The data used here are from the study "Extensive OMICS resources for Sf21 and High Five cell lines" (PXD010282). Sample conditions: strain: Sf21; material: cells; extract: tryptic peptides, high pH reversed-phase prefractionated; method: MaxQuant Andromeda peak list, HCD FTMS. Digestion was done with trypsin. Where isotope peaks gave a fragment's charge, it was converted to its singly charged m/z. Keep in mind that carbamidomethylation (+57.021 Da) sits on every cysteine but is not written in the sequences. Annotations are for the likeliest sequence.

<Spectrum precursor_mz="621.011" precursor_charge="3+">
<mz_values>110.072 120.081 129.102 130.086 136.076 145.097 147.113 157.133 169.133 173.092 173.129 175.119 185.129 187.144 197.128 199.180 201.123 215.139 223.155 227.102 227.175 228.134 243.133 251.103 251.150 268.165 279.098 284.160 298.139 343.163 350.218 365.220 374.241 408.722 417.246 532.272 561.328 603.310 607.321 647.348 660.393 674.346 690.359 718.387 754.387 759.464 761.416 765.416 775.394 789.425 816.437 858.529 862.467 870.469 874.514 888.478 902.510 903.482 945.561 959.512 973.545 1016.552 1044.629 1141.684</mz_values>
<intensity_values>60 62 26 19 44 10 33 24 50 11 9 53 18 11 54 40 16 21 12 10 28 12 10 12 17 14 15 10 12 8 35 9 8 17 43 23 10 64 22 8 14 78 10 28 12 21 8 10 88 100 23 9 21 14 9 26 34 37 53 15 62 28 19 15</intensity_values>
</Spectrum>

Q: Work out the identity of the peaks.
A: 175.119 [y1 +R] | 417.246 [y3 +LE] | 532.272 [y4 +D] | 603.310 [y5 +A] | 674.346 [y6 +A] | 775.394 [y7 +T] | 888.478 [y8 +L] | 959.512 [y9 +A] | 350.218 [b3 +IVH] | 647.348 [b6 +PEA] | 718.387 [b7 +A] | 789.425 [b8 +A] | 902.510 [b9 +L] | 973.545 [b10 +A] | 870.469 [y8-H2O] | 874.514 [a9] | 145.097 [internal TA-CO] | 157.133 [internal AL-CO] | 173.092 [internal TA] | 185.129 [internal AL] | 187.144 [internal LT-CO] | 197.128 [internal LT-H2O] | 215.139 [internal LT] | 227.102 [internal PE] | 243.133 [internal LE] | 298.139 [internal PEA] | 343.163 [internal EAAA] | 110.072 [H immonium]

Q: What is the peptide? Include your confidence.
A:
- IVHPEAAALALTAADLER	99%

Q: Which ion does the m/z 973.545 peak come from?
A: The m/z 973.545 peak is b10, meaning the first 10 residues (IVHPEAAALA), charge 1+.

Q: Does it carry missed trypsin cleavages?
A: Missed sites: 0.